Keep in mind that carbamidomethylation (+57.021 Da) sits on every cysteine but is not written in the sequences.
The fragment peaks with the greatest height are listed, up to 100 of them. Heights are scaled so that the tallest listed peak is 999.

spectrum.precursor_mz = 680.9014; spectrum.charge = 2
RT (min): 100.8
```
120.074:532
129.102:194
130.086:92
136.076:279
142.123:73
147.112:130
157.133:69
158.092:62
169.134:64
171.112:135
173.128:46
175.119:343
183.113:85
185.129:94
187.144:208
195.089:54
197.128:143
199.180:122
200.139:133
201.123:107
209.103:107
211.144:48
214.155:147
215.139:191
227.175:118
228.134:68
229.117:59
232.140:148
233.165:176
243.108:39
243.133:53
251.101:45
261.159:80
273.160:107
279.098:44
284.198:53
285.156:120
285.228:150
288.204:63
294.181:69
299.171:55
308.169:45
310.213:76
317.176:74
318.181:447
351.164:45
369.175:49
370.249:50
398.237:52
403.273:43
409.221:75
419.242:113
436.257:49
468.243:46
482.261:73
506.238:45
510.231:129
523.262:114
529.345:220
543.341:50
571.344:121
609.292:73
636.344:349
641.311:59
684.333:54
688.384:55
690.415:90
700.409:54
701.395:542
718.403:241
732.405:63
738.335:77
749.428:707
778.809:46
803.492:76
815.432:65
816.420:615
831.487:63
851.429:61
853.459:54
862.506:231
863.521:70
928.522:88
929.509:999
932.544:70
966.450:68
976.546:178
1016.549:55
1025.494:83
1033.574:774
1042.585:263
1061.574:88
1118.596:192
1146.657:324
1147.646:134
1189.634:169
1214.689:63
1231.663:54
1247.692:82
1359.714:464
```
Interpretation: LTLGNILLNAYR
P(correct): 0.99
Modifications: none
Formula: C62H105N17O17
Neutral mass: 1359.788 Da
Order not shown by the fragments: A10-Y11
Fragment assignments: 136.076 Y immonium; 158.092 y1-NH3; 175.119 y1; 187.144 a2; 197.128 b2-H2O; 215.139 b2; 285.156 internal-LGN; 299.171 internal-LNA; 310.213 b3-H2O; 398.237 internal-LGNI; 409.221 y3; 482.261 b5-NH3; 506.238 y4-NH3; 523.262 y4; 636.344 y5; 732.405 y6-NH3; 749.428 y6; 862.506 y7; 976.546 y8; 1016.549 y9-NH3; 1033.574 y9; 1146.657 y10; 1247.692 y11

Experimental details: Conditions of this sample: organism: Cuerna striata; material: spermatostyles (pooled from several males); extract: SDS-PAGE gel slice, in-gel tryptic digest; fraction: gel slice 2. Proteolytic enzyme: trypsin. Recorded on Orbitrap Fusion Lumos.